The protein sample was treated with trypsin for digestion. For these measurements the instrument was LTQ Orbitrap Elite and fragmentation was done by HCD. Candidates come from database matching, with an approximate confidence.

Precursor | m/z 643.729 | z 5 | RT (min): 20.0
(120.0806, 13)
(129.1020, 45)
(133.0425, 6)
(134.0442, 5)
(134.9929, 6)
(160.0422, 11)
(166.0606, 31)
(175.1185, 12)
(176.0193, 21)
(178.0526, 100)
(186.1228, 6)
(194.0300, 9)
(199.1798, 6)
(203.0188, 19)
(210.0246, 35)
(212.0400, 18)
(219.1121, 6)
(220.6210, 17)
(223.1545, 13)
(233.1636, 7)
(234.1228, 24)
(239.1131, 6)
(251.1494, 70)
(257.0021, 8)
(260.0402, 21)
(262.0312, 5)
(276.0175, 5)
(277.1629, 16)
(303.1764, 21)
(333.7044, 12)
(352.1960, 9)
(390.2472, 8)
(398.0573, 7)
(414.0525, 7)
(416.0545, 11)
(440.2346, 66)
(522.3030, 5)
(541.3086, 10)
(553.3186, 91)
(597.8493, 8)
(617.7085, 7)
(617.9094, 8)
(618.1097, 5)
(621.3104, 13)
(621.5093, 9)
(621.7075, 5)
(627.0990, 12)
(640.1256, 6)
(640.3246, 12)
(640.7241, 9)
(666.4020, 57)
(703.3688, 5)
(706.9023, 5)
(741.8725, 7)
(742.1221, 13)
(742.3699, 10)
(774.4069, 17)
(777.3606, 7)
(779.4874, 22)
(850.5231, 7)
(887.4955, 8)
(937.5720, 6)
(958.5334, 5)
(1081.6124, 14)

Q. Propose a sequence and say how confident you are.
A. IHTGLKPYEC(cam)EEC(cam)GKAFIGSSALIIHQR
Probability: 99%

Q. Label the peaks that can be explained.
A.
- 120.0806: imm. F
- 133.0425: imm. C(cam)
- 175.1185: y1
- 186.1228: internal GK
- 219.1121: internal AF
- 220.6210: y3++
- 223.1545: a2
- 239.1131: internal HT
- 251.1494: b2
- 277.1629: y4++
- 303.1764: y2
- 333.7044: y5++
- 352.1960: b3
- 390.2472: y6++
- 440.2346: y3
- 522.3030: b5
- 541.3086: y10++
- 553.3186: y4
- 597.8493: y11++
- 640.1256: precursor-H2O^5
- 640.3246: precursor-NH3^5
- 666.4020: y5
- 706.9023: y13++
- 779.4874: y6
- 850.5231: y7
- 1081.6124: y10